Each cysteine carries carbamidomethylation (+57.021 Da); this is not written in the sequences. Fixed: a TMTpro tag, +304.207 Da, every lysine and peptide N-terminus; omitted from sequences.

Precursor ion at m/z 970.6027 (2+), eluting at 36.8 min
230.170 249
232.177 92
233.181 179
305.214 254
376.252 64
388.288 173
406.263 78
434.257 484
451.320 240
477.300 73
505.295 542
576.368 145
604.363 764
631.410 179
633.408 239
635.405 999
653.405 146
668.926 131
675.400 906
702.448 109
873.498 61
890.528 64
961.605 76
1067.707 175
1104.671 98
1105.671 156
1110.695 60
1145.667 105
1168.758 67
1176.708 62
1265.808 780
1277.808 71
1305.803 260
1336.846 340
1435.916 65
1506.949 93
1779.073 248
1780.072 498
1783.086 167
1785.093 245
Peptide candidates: {"EAVAPTKPSK": "99%"}
Molecular formula: C69[13C]21H153N15[15N]6O24
Error: -0.8 ppm
Backbone bonds with an ion: 8 of 9
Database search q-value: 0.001
Protein match: Filamin-A (FLNA, P21333)
Location: 1060-1069
Observed mass: 1939.191 Da
Peaks accounted for:
ion	m/z
whole tag	305.214
a1+	406.263
b1+	434.257
y1+	451.320
a2+	477.300
b2+	505.295
a3+	576.368
b3+	604.363
internal PTK	631.410
y6++	633.408
y3+	635.405
b7++	653.405
y7++	668.926
b4+	675.400
internal APTK	702.448
b6+	873.498
precursor-H2O++	961.605
y4+	1067.707
y5+	1168.758
y6+	1265.808
a7+	1277.808
b7+	1305.803
y7+	1336.846
y8+	1435.916
y9+	1506.949

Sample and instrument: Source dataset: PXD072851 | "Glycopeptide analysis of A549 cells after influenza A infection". Host proteins cross-linked to influenza A haemagglutinin were knocked down by siRNA in A549 cells, and the effect on the host proteome and on haemagglutinin glycosylation after infection was measured. Full proteome and glycopeptide-enriched samples were TMT-labelled, pooled and pre-fractionated before LC-MS/MS; these runs are full-proteome fractions of one TMT set. The sample: organism: Homo sapiens; influenza A virus; strain: A549; material: cells; fraction: F14. Proteolytic enzyme: trypsin. Fragmentation was done with HCD.